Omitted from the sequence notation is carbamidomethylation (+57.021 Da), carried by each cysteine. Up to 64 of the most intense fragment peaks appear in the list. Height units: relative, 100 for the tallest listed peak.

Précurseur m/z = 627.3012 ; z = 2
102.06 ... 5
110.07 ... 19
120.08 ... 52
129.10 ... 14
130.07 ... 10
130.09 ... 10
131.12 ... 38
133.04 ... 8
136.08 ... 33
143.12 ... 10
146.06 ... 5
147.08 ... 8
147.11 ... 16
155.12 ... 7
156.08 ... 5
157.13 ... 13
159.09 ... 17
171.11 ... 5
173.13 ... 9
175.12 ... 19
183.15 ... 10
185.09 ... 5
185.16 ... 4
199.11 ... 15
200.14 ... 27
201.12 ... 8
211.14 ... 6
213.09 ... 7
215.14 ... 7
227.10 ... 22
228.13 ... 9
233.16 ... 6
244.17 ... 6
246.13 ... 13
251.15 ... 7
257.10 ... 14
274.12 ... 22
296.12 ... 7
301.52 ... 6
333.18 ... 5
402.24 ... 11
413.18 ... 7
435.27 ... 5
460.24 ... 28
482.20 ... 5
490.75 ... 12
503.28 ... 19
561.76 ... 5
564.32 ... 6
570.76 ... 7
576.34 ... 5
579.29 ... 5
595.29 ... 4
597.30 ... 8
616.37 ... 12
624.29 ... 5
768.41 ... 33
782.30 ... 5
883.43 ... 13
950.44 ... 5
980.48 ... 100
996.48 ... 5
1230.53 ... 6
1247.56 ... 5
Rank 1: ICPDGFEIFR
How sure: 99%
Calculated mass: 1252.5910 Da
Mass error: -2.5 ppm
Bond coverage: 7 of 9
Precursor neutral mass: 1252.588 Da
Fragment annotation: [(102.06, "E immonium"), (120.08, "F immonium"), (133.04, "C(cam) immonium"), (175.12, "y1"), (246.13, "a2"), (274.12, "b2"), (435.27, "y3"), (490.75, "y8²⁺"), (561.76, "y9-H2O²⁺"), (564.32, "y4"), (570.76, "y9²⁺"), (768.41, "y6"), (883.43, "y7"), (980.48, "y8")]

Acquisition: The sample: organism: Gallus gallus; fraction: high-pH fraction 7. Protein digestion was performed with trypsin. Precursors were fragmented using HCD; instrument: Q Exactive.